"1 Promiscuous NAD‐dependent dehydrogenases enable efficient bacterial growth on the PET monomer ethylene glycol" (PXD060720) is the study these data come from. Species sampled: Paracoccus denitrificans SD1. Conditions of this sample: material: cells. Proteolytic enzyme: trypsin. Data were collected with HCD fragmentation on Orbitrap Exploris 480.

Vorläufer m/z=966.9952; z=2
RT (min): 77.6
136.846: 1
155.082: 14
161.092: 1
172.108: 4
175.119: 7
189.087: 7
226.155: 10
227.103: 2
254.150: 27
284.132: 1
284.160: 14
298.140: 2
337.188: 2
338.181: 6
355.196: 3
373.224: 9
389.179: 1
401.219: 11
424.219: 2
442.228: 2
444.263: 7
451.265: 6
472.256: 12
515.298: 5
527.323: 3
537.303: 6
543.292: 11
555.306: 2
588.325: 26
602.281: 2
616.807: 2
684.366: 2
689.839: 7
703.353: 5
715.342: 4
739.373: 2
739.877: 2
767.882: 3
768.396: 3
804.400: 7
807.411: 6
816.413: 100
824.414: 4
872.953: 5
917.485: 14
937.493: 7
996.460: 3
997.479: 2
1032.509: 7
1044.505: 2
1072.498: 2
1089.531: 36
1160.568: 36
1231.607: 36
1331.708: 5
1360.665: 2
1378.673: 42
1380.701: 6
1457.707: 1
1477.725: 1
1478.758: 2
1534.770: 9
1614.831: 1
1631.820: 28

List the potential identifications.
TSIPGVFAAGDLTDHIYR (99%)

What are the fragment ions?
155.082 int(PG); 161.092 a2; 175.119 y1; 189.087 b2; 254.150 int(PGV); 284.160 b3-H2O; 338.181 y2; 355.196 int(SIPG); 401.219 int(PGVF); 451.265 y3; 472.256 int(PGVFA); 537.303 b6-H2O; 543.292 int(PGVFAA); 555.306 b6; 588.325 y4; 684.366 b7-H2O; 689.839 y12^2; 703.353 y5; 739.373 y13^2; 739.877 y13^2+i; 767.882 y14^2; 804.400 y6; 807.411 y15-H2O^2; 816.413 y15^2; 872.953 y16^2; 917.485 y7; 1032.509 y8; 1072.498 y9-NH3; 1089.531 y9; 1160.568 y10; 1231.607 y11; 1360.665 y12-H2O; 1378.673 y12; 1534.770 y14; 1631.820 y15